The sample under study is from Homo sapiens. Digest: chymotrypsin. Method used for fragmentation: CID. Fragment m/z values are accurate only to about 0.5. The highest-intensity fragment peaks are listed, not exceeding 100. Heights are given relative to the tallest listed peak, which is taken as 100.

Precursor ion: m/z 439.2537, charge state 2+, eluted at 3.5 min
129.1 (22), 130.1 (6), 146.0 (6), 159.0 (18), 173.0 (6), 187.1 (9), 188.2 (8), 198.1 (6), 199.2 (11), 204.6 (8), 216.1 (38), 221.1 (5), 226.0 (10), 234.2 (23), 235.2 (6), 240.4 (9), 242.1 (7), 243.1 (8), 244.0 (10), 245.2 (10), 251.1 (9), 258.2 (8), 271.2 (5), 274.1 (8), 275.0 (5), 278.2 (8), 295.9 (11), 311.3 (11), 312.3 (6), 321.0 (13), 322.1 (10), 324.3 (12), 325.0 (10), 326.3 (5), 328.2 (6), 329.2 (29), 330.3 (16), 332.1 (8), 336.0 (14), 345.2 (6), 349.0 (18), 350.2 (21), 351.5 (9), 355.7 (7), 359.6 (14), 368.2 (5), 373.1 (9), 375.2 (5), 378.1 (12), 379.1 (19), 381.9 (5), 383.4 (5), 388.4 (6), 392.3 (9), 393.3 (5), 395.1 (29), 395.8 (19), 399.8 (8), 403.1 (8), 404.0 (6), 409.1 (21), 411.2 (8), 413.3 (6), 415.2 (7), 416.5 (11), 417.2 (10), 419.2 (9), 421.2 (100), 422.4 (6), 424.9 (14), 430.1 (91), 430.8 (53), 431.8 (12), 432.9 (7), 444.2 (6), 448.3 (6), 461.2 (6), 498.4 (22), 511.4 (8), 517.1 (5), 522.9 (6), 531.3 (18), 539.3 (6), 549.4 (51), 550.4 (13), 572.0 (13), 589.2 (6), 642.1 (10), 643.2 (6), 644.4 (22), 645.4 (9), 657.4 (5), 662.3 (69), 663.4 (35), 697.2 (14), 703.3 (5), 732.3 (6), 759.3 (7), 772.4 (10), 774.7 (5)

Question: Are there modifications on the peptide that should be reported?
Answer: No reportable modification.

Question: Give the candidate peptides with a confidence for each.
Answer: SKLTVDKS
Confidence: 0.99

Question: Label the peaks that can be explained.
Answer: precursor-H2O++ = 430.1, y6 = 662.3, y5 = 549.4, b2 = 216.1, y6 isotope = 663.4, b3 = 329.2, y2 = 234.2, b6 = 644.4, y7++ = 395.8, y5 isotope = 550.4, b3-H2O = 311.3, b7 = 772.4, b5-H2O = 511.4, y4 = 448.3, b4-NH3 = 413.3, b2-H2O = 198.1

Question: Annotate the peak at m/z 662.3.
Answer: m/z 662.3 represents y6, namely the last 6 residues (LTVDKS), charge 1+.

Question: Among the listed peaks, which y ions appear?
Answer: y2, y4, y5, y6 and y7.

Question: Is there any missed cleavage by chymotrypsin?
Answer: The missed-cleavage count is 1, with no cut after L3.